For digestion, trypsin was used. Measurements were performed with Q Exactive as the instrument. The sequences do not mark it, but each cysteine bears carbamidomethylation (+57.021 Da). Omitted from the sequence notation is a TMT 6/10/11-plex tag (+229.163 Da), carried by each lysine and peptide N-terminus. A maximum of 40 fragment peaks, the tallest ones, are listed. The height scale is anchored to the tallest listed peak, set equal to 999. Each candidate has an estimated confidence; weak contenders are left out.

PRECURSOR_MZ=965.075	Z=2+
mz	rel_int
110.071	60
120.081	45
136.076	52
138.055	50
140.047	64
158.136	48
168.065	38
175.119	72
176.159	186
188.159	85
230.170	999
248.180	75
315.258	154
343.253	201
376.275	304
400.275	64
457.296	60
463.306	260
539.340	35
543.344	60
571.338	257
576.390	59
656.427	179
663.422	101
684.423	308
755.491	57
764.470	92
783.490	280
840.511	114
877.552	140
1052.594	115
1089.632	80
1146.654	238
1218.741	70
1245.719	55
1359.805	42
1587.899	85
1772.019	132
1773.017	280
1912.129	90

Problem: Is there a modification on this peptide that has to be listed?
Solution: No reportable modification.

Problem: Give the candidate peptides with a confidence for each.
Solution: LGGNLVGPDITSISK (secure)

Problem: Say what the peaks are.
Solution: 376.275 [y1+], 463.306 [y2+], 576.390 [y3+], 663.422 [y4+], 764.470 [y5+], 877.552 [y6+], 1089.632 [y8+], 1146.654 [y9+], 1245.719 [y10+], 343.253 [b1+], 400.275 [b2+], 457.296 [b3+], 571.338 [b4+], 684.423 [b5+], 783.490 [b6+], 840.511 [b7+], 1052.594 [b9+], 315.258 [a1+], 543.344 [a4+], 656.427 [a5+], 755.491 [a6+], 230.170 [whole tag]

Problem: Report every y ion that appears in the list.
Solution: y1, y2, y3, y4, y5, y6, y8, y9 and y10.

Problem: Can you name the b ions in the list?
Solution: b1, b2, b3, b4, b5, b6, b7 and b9.

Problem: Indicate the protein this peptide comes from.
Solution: Heparanase (NEMVEDRAFT_v1g132247, A7SUG9), residues 191 to 205.

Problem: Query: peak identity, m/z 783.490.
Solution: m/z 783.490 is labelled b6+, which refers to the first 6 residues (LGGNLV), charge 1+.